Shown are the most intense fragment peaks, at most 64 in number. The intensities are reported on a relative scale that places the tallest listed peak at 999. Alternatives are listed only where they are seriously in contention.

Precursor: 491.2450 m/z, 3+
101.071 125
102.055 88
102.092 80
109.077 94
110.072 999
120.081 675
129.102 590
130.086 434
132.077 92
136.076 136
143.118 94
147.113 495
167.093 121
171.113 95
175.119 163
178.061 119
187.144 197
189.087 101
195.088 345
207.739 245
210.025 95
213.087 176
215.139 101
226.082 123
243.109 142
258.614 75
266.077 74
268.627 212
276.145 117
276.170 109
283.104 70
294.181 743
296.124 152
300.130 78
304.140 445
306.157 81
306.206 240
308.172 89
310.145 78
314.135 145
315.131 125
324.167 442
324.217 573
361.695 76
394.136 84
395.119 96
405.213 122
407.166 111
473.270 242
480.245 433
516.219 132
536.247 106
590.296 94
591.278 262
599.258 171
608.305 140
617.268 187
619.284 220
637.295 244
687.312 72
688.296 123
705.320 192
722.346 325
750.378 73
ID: LGH(+15.99)PDTLNQGEFK, uncertain; else LGHP(+15.99)DTLNQGEFK, outside chance
These differ only in where the modification sits.
Measured neutral mass: 1470.713 Da
What each peak is (best match):
101.071 125 immonium Q
102.055 88 immonium E
102.092 80 unknown
109.077 94 unknown
110.072 999 immonium H
120.081 675 immonium F
129.102 590 y1-H2O
130.086 434 y1-NH3
132.077 92 unknown
136.076 136 unknown
143.118 94 a2
147.113 495 y1
167.093 121 unknown
171.113 95 b2
175.119 163 unknown
178.061 119 unknown
187.144 197 int. TL-CO
189.087 101 unknown
195.088 345 unknown
207.739 245 unknown
210.025 95 unknown
213.087 176 int. PD
215.139 101 int. TL
226.082 123 unknown
243.109 142 int. NQ
258.614 75 unknown
266.077 74 unknown
268.627 212 b5++
276.145 117 unknown
276.170 109 y2-H2O
283.104 70 unknown
294.181 743 y2
296.124 152 int. PDT-H2O
300.130 78 int. NQG
304.140 445 unknown
306.157 81 b3-H2O
306.206 240 unknown
308.172 89 unknown
310.145 78 b6-H2O++
314.135 145 int. PDT
315.131 125 int. QGE
324.167 442 b3
324.217 573 unknown
361.695 76 unknown
394.136 84 unknown
395.119 96 unknown
405.213 122 y3-H2O
407.166 111 unknown
473.270 242 unknown
480.245 433 y4
516.219 132 unknown
536.247 106 b5
590.296 94 y5-H2O
591.278 262 y5-NH3
599.258 171 unknown
608.305 140 y5
617.268 187 unknown
619.284 220 b6-H2O
637.295 244 b6
687.312 72 unknown
688.296 123 unknown
705.320 192 y6-NH3
722.346 325 y6
750.378 73 b7

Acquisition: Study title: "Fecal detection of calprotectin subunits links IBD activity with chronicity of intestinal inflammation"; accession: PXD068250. Material from Homo sapiens was analysed. The digesting enzyme was trypsin. Instrument: Orbitrap Eclipse (fragmentation by HCD).